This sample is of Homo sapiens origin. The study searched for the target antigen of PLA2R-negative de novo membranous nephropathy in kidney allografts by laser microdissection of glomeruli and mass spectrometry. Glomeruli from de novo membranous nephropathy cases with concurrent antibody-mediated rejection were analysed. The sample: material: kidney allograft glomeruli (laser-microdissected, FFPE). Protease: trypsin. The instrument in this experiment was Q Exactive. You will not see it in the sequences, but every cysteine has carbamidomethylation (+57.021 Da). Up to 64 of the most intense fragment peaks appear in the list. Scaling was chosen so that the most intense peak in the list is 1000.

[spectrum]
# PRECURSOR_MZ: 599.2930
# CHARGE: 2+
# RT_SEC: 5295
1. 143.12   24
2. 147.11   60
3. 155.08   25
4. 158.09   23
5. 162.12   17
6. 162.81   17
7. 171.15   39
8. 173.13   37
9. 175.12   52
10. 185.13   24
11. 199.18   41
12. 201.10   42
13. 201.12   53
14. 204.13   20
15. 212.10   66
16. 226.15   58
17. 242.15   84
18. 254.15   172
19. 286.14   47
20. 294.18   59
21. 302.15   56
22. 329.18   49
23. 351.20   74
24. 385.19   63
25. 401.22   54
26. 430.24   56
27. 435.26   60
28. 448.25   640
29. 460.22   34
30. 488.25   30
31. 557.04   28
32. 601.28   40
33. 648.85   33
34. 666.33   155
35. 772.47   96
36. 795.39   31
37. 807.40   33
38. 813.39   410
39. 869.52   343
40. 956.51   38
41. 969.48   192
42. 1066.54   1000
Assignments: 147.11 -> y(1) +K, 294.18 -> y(2) +F, 351.20 -> y(3) +G, 448.25 -> y(4) +P, 666.33 -> y(6) +SM, 813.39 -> y(7) +F, 969.48 -> y(8) +K(+27.99), 1066.54 -> y(9) +P, 385.19 -> b(3) +MPK(+27.99), 430.24 -> y(4)-H2O, 795.39 -> y(7)-H2O, 601.28 -> b(5)-H2O, 201.10 -> a(2), 155.08 -> internal-PG, 226.15 -> internal-PK(+27.99)-CO, 254.15 -> internal-PK(+27.99), 302.15 -> internal-PGF, 401.22 -> internal-PK(+27.99)F
First choice: MPK(+27.99)FSMPGFK (prob. 90%)
Chemical formula: C56H84N12O13S2; Precursor error: -0.6 ppm; Explained intensity: 71%; Bonds covered: 8 of 9; From protein: Neuroblast differentiation-associated protein AHNAK (AHNAK, Q09666); Precursor neutral mass: 1196.571 Da; Order taken from the database: S5-M6